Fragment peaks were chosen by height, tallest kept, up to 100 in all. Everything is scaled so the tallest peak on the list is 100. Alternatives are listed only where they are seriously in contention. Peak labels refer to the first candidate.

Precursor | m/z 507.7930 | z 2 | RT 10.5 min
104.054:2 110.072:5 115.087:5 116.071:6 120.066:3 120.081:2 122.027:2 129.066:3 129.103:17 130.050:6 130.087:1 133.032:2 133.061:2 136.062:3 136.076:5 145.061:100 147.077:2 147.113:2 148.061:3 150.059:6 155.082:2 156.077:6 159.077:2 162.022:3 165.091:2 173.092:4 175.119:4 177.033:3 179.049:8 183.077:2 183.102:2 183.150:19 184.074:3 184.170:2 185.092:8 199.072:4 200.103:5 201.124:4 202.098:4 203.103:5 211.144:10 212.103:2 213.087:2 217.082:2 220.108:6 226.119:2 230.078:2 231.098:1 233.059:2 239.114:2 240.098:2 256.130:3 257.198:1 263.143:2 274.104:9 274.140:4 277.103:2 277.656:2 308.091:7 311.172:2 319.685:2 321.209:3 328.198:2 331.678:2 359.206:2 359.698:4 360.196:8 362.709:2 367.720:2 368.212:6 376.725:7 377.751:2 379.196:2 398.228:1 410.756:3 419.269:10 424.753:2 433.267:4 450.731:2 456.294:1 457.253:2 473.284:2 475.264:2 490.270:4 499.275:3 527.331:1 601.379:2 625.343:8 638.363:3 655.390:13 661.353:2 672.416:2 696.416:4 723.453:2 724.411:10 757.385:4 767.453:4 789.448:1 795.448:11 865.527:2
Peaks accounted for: 104.054 -> Imm-M; 150.059 -> y1; 257.198 -> b2; 263.143 -> y2; 319.685 -> b6-17(2+); 328.198 -> b6(2+); 360.196 -> y3; 367.720 -> b7-18(2+); 368.212 -> b7-17(2+); 376.725 -> b7(2+); 424.753 -> b8-17(2+); 433.267 -> b8(2+); 456.294 -> b4; 499.275 -> prec-17(2+); 527.331 -> b5; 638.363 -> b6-17; 655.390 -> b6; 865.527 -> b8
First choice: KKAQAQPIM, good, 90%
PTMs: none
Theoretical neutral mass: 1013.5692 Da
Intensity explained: 15%
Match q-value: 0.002
Precursor neutral mass: 1013.571 Da
Residues whose order the peaks leave open: A3-Q4

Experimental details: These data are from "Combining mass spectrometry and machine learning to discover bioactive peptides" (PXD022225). The specimen is from Mus musculus. The sample: material: liver; strain: C57BL/KS; genotype: Lepr db/+; health: lean control; time: age 15 weeks. The peptides under study were measured in the absence of a protease digestion step. MS2 fragmentation method: HCD.